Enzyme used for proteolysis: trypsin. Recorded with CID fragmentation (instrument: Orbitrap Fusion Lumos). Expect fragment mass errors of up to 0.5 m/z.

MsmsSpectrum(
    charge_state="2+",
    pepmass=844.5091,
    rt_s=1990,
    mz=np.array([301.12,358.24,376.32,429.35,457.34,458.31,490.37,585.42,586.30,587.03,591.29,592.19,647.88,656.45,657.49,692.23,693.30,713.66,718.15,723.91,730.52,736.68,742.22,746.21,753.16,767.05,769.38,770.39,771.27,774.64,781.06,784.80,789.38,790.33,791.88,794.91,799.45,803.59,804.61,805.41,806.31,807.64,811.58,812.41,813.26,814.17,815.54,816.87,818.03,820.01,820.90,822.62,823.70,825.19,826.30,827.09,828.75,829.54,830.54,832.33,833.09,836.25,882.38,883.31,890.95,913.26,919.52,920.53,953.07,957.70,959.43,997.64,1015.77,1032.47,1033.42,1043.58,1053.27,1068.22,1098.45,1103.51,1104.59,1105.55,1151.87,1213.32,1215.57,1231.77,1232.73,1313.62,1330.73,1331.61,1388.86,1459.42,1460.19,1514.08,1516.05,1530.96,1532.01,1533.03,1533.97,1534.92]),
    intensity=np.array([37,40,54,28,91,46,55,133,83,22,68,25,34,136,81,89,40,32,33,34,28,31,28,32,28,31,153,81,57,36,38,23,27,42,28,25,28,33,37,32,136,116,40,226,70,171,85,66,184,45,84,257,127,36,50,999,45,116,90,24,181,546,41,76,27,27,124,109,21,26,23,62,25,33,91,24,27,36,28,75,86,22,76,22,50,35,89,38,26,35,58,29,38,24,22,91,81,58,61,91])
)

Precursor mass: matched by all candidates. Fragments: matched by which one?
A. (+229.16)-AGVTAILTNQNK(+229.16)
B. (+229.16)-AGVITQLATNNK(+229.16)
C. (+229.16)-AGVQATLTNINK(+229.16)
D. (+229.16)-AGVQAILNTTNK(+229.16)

Candidate D.

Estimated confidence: near certain, 99%
Peak identities:
376.32 → y1
490.37 → y2
591.29 → y3
692.23 → y4
806.31 → y5
919.52 → y6
1032.47 → y7
1103.51 → y8
1231.77 → y9
1330.73 → y10
301.12 → b1
457.34 → b3
585.42 → b4
656.45 → b5
769.38 → b6
789.38 → y5-NH3
429.35 → a3
592.19 → y3 13C
693.30 → y4 13C
770.39 → b6 13C